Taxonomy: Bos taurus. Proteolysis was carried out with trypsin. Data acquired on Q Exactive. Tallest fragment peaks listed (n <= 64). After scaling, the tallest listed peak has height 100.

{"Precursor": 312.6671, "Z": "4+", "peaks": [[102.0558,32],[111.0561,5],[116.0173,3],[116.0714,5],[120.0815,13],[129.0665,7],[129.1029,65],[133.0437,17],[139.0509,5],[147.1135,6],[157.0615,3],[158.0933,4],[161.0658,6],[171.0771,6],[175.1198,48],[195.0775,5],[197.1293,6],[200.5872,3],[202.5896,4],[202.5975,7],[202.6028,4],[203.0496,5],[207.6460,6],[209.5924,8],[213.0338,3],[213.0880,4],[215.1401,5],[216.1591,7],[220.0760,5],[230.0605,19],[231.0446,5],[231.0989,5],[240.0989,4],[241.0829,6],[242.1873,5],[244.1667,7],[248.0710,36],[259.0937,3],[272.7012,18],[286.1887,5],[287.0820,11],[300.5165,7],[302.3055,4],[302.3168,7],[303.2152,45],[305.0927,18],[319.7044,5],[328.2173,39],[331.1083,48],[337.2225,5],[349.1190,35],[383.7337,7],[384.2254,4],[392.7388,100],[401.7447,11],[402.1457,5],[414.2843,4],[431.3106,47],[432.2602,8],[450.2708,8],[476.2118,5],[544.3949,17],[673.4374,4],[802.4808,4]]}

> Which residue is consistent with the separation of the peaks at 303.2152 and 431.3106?
It works out to 128.0954, which fits lysine (K) (residue mass 128.0950).

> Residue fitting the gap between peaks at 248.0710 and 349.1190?
For a gap of 101.0480, the match is threonine (T), with residue mass 101.0477.

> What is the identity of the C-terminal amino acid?
The residue is arginine (R).

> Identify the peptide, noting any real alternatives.
C(cam)STPEEIKKR (prob. 99%)

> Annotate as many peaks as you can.
175.1198 is y1 | 303.2152 is y2 | 431.3106 is y3 | 216.1591 is y3^2 | 544.3949 is y4 | 272.7012 is y4^2 | 673.4374 is y5 | 337.2225 is y5^2 | 802.4808 is y6 | 401.7447 is y6^2 | 450.2708 is y7^2 | 300.5165 is y7^3 | 248.0710 is b2 | 349.1190 is b3 | 158.0933 is y1-NH3 | 286.1887 is y2-NH3 | 414.2843 is y3-NH3 | 207.6460 is y3-NH3^2 | 328.2173 is y5-H2O^2 | 392.7388 is y6-H2O^2 | 230.0605 is b2-H2O | 331.1083 is b3-H2O | 133.0437 is a1 | 220.0760 is a2 | 231.0989 is int. EE-CO | 241.0829 is int. EE-H2O | 242.1873 is int. IK | 259.0937 is int. EE | 102.0558 is imm. E

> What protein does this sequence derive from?
Destrin (DSTN, Q5E9D5), residues 23 to 32.

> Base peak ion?
The peak at m/z 392.7388 comes from y6-H2O^2, that is, the last 6 residues (EEIKKR), charge 2+ after loss of water.

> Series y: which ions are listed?
y1, y2, y3, y4, y5, y6 and y7.